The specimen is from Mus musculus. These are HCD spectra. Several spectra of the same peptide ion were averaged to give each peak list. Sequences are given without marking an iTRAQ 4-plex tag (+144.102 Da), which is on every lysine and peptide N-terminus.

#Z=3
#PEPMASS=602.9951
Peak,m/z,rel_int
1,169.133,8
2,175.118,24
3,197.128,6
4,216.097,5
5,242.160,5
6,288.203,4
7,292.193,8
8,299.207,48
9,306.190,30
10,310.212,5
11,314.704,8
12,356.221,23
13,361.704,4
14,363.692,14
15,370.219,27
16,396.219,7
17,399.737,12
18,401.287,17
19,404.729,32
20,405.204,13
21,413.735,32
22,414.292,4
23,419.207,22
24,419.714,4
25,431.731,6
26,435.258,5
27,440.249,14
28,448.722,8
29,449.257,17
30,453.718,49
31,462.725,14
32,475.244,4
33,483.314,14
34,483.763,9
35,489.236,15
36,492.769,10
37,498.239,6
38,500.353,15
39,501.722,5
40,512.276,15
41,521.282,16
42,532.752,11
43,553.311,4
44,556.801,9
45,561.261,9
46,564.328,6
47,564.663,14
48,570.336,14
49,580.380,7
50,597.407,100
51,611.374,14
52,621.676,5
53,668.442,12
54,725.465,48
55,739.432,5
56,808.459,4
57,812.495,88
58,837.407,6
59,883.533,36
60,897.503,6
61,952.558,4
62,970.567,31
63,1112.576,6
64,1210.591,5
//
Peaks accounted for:
175.118: y1
288.203: y2
401.287: y3
500.353: y4
597.407: y5
299.207: y5^2
668.442: y6
725.465: y7
812.495: y8
883.533: y9
970.567: y10
414.292: b2
837.407: b5
419.207: b5^2
462.725: b6^2
498.239: b7^2
580.380: y5-NH3
952.558: y10-H2O
483.314: b3-H3PO4
242.160: b3-H3PO4^2
611.374: b4-H3PO4
306.190: b4-H3PO4^2
739.432: b5-H3PO4
370.219: b5-H3PO4^2
413.735: b6-H3PO4^2
453.718: b6-H2O^2
897.503: b7-H3PO4
449.257: b7-H3PO4^2
489.236: b7-H2O^2
492.769: b8-H3PO4^2
532.752: b8-H2O^2
521.282: b9-H3PO4^2
561.261: b9-H2O^2
556.801: b10-H3PO4^2
570.336: precursor-H3PO4^3
169.133: int PV-CO
197.128: int PV
216.097: int QS
310.212: int PVL
419.714: b5^2 iso1
Candidate: RLS[Phospho]QQSASGAPVLLR, probability 99%
Calculated mass: 1805.9635 Da | Organism: Mus musculus | Order not fixed by the main ion series: R1-L2, S3-Q5